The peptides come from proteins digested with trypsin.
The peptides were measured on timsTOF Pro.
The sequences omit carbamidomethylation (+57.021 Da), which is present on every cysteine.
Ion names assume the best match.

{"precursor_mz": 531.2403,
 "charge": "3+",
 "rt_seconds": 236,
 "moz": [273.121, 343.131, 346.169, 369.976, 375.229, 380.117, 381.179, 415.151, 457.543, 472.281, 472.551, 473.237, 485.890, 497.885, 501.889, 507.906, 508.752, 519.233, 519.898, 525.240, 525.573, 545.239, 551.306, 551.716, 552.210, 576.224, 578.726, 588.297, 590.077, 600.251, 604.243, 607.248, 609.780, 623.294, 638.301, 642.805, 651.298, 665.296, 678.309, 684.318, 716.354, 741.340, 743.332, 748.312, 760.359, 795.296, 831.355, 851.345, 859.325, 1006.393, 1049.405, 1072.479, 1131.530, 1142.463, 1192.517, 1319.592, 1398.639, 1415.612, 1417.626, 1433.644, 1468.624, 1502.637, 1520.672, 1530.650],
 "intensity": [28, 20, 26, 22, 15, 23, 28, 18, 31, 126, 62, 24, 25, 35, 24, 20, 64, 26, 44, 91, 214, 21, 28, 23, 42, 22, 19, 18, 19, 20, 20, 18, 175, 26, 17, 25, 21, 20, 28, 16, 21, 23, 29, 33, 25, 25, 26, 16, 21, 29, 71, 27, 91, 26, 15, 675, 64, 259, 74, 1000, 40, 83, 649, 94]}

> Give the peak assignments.
273.121 b3 | 375.229 y3 | 381.179 b8^2+ | 472.281 y4 | 508.752 y9^2+ | 525.240 parent-H2O^3+ | 525.573 parent-NH3^3+ | 551.716 b11-H2O^2+ | 552.210 b11-NH3^2+ | 576.224 b6 | 600.251 b12-H2O^2+ | 609.780 y11^2+ | 651.298 y12-H2O^2+ | 716.354 y6 | 743.332 b8-H2O | 1131.530 y10 | 1319.592 y12 | 1415.612 y13-H2O | 1433.644 y13 | 1502.637 y14-H2O | 1520.672 y14

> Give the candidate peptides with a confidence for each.
ASNTSDGKDEDPVEK
How sure: very strong